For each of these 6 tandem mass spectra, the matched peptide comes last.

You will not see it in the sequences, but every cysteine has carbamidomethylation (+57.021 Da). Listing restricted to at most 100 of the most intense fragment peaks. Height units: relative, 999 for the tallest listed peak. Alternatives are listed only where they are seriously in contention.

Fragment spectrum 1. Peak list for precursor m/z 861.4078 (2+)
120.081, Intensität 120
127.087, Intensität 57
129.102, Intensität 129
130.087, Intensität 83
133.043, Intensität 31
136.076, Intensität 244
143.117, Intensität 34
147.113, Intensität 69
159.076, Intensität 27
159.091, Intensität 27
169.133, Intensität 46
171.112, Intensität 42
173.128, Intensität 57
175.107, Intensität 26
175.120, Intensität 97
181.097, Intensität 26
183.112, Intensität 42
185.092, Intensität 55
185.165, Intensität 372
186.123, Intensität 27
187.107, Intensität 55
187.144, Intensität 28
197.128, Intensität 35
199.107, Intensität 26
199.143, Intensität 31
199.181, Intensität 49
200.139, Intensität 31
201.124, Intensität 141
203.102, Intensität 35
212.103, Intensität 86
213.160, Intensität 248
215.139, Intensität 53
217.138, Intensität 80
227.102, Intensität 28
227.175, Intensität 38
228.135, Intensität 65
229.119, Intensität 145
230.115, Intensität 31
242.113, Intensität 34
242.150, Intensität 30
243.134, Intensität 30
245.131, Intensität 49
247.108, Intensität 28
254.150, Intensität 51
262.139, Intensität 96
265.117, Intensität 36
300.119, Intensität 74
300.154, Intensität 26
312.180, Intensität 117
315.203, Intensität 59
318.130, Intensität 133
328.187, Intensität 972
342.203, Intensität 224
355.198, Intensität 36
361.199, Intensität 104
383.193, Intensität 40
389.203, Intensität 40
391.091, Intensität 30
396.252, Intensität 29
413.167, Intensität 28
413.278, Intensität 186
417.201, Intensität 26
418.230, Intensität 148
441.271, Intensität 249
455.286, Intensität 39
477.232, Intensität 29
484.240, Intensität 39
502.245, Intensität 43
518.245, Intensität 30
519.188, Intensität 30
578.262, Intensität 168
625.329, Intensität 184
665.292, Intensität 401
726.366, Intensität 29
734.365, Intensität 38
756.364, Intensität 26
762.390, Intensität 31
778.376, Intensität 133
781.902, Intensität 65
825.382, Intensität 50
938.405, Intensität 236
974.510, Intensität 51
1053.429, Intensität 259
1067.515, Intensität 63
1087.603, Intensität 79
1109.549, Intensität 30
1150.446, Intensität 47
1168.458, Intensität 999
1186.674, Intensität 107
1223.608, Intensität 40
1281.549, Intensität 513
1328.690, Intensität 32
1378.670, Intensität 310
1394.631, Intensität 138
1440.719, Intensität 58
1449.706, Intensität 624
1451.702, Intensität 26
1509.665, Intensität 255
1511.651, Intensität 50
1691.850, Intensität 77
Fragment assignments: 147.113 is y1 | 262.139 is y2 | 418.230 is y4 | 578.262 is y5 | 665.292 is y6 | 778.376 is y7 | 938.405 is y8 | 1053.429 is y9 | 1168.458 is y10 | 1281.549 is y11 | 1394.631 is y12 | 1509.665 is y13 | 213.160 is b2 | 328.187 is b3 | 441.271 is b4 | 129.102 is y1-H2O | 130.087 is y1-NH3 | 1150.446 is y10-H2O | 185.165 is a2 | 413.278 is a4 | 173.128 is int IS-CO | 183.112 is int IS-H2O | 199.181 is int LI-CO | 201.124 is int IS | 227.175 is int LI | 229.119 is int LD | 342.203 is int LDL | 391.091 is int DDC | 455.286 is int LDLI | 133.043 is immonium C(cam)
What it could be:
1. VLDLIDDCISCGVDK [very strong]

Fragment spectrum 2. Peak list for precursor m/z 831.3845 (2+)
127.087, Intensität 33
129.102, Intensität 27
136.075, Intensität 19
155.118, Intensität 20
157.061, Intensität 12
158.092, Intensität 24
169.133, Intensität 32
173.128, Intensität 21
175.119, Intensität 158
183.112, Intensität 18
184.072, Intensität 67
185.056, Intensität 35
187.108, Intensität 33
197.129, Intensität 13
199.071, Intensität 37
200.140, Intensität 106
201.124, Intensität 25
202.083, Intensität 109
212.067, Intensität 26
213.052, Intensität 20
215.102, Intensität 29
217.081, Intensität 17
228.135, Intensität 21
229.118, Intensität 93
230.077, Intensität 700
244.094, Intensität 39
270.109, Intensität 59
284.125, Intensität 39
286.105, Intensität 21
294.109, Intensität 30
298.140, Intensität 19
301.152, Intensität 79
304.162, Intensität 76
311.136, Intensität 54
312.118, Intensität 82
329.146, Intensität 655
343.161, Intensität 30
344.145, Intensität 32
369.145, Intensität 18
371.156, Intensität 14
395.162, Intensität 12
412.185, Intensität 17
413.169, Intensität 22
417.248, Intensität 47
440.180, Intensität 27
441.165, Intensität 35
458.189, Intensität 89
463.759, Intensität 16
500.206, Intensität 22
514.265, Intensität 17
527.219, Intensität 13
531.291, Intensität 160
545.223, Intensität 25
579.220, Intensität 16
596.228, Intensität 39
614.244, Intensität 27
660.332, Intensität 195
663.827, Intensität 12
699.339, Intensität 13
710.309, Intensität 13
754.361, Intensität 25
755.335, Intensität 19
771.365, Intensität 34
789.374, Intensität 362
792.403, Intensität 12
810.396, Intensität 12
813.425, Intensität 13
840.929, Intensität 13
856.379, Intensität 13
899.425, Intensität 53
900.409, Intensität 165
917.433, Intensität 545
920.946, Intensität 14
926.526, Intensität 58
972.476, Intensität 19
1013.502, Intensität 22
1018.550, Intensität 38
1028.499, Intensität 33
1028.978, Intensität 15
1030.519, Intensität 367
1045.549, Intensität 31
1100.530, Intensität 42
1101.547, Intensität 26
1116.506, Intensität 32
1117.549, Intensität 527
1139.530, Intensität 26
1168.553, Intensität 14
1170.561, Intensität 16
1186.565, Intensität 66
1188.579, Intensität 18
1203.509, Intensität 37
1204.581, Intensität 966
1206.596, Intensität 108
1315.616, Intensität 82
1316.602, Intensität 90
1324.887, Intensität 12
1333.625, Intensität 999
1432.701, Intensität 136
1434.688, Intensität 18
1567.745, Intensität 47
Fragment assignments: 175.119 is y1 | 304.162 is y2 | 417.248 is y3 | 531.291 is y4 | 660.332 is y5 | 789.374 is y6 | 917.433 is y7 | 1030.519 is y8 | 1117.549 is y9 | 1204.581 is y10 | 1333.625 is y11 | 1432.701 is y12 | 230.077 is b2 | 329.146 is b3 | 458.189 is b4 | 545.223 is b5 | 158.092 is y1-NH3 | 514.265 is y4-NH3 | 771.365 is y6-H2O | 899.425 is y7-H2O | 900.409 is y7-NH3 | 1100.530 is y9-NH3 | 1186.565 is y10-H2O | 1315.616 is y11-H2O | 1316.602 is y11-NH3 | 212.067 is b2-H2O | 213.052 is b2-NH3 | 311.136 is b3-H2O | 312.118 is b3-NH3 | 440.180 is b4-H2O | 441.165 is b4-NH3 | 614.244 is b6-H2O | 202.083 is a2 | 301.152 is a3 | 173.128 is int SL-CO | 183.112 is int SL-H2O | 187.108 is int DV-CO | 199.071 is int ES-H2O | 200.140 is int NL-CO | 201.124 is int SL | 215.102 is int DV | 217.081 is int ES | 228.135 is int NL | 229.118 is int VE | 244.094 is int EN | 344.145 is int DVE
What it could be:
1. NDVESSLQEENLER [very strong]

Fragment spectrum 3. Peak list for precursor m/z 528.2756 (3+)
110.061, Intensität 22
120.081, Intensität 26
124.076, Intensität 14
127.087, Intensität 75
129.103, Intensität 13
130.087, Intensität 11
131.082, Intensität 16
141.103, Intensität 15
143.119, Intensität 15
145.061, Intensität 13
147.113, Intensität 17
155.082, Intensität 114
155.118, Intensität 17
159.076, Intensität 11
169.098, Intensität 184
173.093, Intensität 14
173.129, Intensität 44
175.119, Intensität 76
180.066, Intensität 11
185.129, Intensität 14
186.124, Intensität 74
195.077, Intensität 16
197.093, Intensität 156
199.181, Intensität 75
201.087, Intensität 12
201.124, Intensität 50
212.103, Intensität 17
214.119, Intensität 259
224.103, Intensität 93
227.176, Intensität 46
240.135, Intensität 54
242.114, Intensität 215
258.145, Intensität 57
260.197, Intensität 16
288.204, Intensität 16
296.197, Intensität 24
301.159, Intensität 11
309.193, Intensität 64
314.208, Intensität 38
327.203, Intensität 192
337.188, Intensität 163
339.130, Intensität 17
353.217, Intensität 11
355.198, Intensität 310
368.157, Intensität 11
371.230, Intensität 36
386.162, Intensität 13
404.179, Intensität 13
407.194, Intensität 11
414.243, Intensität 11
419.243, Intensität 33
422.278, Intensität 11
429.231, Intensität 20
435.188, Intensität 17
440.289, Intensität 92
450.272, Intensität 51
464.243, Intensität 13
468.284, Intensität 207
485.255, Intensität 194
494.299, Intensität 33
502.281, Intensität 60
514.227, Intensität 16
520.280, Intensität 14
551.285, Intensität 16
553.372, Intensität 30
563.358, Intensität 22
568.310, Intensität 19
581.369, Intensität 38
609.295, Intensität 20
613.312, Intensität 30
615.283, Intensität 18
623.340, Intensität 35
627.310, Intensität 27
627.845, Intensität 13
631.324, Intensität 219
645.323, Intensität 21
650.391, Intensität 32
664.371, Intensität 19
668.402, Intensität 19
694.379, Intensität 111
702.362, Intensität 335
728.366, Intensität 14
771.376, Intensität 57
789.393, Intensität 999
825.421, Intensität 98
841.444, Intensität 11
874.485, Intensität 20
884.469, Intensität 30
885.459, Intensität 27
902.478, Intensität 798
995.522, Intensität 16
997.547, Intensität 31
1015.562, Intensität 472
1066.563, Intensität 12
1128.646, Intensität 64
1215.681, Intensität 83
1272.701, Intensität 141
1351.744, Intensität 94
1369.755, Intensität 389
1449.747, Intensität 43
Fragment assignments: 147.113 is y1 | 260.197 is y2 | 494.299 is y4 | 623.340 is y5 | 694.379 is y6 | 825.421 is y7 | 995.522 is y9 | 1066.563 is y10 | 1351.744 is y13 | 145.061 is b2 | 404.179 is b5 | 645.323 is b8 | 129.103 is y1-H2O | 130.087 is y1-NH3 | 627.310 is b8-H2O | 120.081 is immonium F
What it could be:
1. SGSTAIAGIMAESFIK [strong]

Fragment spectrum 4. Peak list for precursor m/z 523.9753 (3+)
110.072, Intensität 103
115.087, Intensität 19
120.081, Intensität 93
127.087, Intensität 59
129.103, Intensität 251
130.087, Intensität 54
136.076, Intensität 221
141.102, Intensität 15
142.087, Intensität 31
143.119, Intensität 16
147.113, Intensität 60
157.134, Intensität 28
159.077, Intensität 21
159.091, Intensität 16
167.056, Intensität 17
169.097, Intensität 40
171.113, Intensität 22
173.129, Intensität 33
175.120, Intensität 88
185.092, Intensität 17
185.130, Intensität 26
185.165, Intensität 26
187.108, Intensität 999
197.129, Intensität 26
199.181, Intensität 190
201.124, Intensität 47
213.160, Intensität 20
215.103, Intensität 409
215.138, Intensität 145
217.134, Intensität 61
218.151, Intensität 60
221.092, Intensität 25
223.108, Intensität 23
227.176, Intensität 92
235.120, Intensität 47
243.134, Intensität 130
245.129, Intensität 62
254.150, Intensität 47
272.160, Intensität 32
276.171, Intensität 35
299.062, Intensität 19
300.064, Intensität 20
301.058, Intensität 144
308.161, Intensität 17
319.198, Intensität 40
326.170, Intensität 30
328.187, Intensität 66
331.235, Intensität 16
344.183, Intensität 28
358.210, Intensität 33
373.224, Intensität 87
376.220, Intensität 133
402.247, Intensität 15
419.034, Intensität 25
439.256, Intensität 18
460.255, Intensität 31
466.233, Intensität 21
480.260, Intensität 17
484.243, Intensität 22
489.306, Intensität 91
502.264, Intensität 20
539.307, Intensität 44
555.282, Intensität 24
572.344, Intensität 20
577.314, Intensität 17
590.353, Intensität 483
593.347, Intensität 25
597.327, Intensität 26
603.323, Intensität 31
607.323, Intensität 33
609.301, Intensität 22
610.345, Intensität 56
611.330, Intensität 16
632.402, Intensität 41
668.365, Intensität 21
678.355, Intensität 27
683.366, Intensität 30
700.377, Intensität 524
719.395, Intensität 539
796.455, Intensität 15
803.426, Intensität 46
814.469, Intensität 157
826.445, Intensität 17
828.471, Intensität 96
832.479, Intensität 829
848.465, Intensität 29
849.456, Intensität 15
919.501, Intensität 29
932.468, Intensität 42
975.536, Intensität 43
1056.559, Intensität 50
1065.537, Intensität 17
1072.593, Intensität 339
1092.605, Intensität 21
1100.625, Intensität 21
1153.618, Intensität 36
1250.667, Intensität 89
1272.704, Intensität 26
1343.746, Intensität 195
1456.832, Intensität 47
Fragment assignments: 175.120 is y1 | 603.323 is y6 | 700.377 is y7 | 828.471 is y8 | 975.536 is y9 | 1072.593 is y10 | 593.347 is y11^2+ | 1272.704 is y12 | 1343.746 is y13 | 1456.832 is y14 | 227.176 is b2 | 199.181 is a2 | 254.150 is int LAS-H2O | 272.160 is int LAS | 373.224 is int PFK | 120.081 is immonium F
What it could be:
1. LLASLPFKPTGAQAR [very strong]

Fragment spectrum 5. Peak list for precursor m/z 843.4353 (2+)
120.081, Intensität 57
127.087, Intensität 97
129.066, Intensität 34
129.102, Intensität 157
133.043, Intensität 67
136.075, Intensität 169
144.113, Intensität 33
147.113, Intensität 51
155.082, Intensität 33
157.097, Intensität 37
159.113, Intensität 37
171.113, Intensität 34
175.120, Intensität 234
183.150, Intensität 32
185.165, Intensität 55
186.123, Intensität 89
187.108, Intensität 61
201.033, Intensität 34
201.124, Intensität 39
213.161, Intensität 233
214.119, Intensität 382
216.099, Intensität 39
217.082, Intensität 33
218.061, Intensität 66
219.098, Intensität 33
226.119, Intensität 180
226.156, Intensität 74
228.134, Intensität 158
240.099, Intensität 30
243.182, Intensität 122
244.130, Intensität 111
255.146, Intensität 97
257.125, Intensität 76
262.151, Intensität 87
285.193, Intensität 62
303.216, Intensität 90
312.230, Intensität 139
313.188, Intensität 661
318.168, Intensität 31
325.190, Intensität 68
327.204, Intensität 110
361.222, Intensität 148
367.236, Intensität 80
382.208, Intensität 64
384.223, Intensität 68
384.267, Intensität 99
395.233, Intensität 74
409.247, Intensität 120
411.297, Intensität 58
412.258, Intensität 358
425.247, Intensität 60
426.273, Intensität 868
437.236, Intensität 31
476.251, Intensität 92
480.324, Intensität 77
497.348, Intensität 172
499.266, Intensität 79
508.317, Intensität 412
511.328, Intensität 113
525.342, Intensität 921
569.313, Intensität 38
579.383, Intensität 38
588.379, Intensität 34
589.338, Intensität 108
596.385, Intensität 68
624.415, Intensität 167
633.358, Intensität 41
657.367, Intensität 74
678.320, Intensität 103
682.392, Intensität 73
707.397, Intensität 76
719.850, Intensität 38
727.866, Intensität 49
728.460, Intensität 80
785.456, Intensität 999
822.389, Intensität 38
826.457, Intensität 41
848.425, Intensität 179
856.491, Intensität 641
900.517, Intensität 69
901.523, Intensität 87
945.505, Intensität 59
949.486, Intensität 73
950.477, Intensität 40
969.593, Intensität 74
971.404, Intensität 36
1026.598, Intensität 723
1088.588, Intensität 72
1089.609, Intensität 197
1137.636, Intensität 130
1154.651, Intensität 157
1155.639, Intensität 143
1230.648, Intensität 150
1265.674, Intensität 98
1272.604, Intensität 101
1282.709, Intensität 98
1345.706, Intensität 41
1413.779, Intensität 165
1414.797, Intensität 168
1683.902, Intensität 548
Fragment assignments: 175.120 is y1 | 262.151 is y2 | 361.222 is y3 | 476.251 is y4 | 589.338 is y5 | 785.456 is y7 | 856.491 is y8 | 1026.598 is y10 | 1154.651 is y11 | 1282.709 is y12 | 187.108 is b2 | 244.130 is b3 | 1137.636 is y11-NH3 | 569.313 is y11-NH3^2+ | 1265.674 is y12-NH3 | 226.119 is b3-H2O | 159.113 is a2 | 133.043 is immonium C(cam)
What it could be:
1. SVGCQQGLAPVLDVSR [very strong]

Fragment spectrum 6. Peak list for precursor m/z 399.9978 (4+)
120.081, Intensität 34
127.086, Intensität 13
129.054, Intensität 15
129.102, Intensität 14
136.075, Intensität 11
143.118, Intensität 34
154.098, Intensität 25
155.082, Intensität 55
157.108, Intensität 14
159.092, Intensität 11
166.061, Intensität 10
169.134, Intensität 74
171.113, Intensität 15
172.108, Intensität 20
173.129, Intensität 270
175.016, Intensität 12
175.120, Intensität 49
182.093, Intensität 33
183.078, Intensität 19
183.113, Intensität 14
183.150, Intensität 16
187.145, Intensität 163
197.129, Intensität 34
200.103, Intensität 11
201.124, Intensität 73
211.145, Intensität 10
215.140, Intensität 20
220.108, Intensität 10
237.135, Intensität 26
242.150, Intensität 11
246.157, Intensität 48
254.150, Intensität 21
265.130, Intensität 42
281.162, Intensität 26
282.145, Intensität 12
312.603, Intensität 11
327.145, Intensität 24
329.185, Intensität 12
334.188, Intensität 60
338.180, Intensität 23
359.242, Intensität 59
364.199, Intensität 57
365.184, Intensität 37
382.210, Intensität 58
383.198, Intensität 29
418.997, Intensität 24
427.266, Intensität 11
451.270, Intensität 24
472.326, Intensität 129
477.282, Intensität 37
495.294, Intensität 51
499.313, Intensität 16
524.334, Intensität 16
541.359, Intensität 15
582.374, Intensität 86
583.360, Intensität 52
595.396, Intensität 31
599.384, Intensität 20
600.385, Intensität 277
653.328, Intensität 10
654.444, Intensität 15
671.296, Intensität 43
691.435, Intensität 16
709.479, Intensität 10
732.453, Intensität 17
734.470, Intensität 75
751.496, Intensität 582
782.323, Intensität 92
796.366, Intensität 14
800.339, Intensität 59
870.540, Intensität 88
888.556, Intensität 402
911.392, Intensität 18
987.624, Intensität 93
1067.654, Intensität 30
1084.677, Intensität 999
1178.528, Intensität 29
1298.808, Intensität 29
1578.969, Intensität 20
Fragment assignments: 175.120 is y1 | 541.359 is y4 | 654.444 is y5 | 751.496 is y6 | 888.556 is y7 | 987.624 is y8 | 1084.677 is y9 | 599.384 is y10^2+ | 1298.808 is y11 | 200.103 is b2 | 157.108 is y1-H2O | 524.334 is y4-NH3 | 734.470 is y6-NH3 | 1067.654 is y9-NH3 | 182.093 is b2-H2O | 183.078 is b2-NH3 | 281.162 is b3-H2O | 282.145 is b3-NH3 | 382.210 is b4-H2O | 383.198 is b4-NH3 | 495.294 is b5-H2O | 172.108 is a2 | 143.118 is int AV-CO | 169.134 is int PV-CO | 171.113 is int AV | 173.129 is int VT-CO | 183.113 is int VT-H2O | 183.150 is int IP-CO | 187.145 is int TI-CO | 197.129 is int PV | 201.124 is int VT | 211.145 is int IP | 215.140 is int TI | 237.135 is int VH | 334.188 is int PVH
What it could be:
1. QAVTIPVHPIIRPR [very strong]

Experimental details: Source organism: Enterobacter cloacae. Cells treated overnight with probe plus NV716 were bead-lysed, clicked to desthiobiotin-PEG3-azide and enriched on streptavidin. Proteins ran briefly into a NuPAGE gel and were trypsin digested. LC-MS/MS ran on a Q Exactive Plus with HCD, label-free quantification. The proteins were cleaved with trypsin. The spectra were recorded on Q Exactive Plus. Multiply charged fragments may be listed at their singly charged m/z, since the data were charge-deconvoluted.